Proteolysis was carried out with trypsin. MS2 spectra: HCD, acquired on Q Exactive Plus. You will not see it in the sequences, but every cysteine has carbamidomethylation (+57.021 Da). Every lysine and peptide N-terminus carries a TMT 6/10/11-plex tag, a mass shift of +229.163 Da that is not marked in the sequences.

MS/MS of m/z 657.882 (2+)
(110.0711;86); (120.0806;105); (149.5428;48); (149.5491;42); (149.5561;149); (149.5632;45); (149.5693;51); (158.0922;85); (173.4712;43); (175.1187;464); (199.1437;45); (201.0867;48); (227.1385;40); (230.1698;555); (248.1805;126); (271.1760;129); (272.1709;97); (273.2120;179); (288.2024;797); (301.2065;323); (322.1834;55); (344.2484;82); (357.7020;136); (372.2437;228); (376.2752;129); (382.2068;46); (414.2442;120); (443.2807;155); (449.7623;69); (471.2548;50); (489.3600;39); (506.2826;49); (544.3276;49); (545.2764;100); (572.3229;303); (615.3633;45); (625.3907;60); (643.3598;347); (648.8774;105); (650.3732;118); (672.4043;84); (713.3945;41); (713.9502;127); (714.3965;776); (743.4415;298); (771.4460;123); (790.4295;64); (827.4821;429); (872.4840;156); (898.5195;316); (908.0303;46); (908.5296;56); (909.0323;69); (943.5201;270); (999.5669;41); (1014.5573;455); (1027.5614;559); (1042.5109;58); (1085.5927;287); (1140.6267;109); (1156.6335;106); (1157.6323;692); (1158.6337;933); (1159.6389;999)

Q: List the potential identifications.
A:
* AAAEAALAELR (99%)

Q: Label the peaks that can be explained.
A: 175.1187 y1 +R, 288.2024 y2 +L, 672.4043 y6, 743.4415 y7 +A, 872.4840 y8 +E, 943.5201 y9 +A, 1014.5573 y10 +A, 301.2065 b1 +A, 372.2437 b2 +A, 443.2807 b3 +A, 572.3229 b4 +E, 643.3598 b5 +A, 714.3965 b6 +A, 827.4821 b7 +L, 898.5195 b8 +A, 1027.5614 b9 +E, 158.0922 y1-NH3, 271.1760 y2-NH3, 471.2548 y4-NH3, 273.2120 a1, 344.2484 a2, 544.3276 a4, 615.3633 a5, 999.5669 a9, 648.8774 parent-H2O++, 201.0867 int. AE, 230.1698 tag ion

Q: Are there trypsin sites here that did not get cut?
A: No missed sites.

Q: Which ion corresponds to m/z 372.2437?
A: At m/z 372.2437: b2, corresponding to the first 2 residues (AA), charge 1+.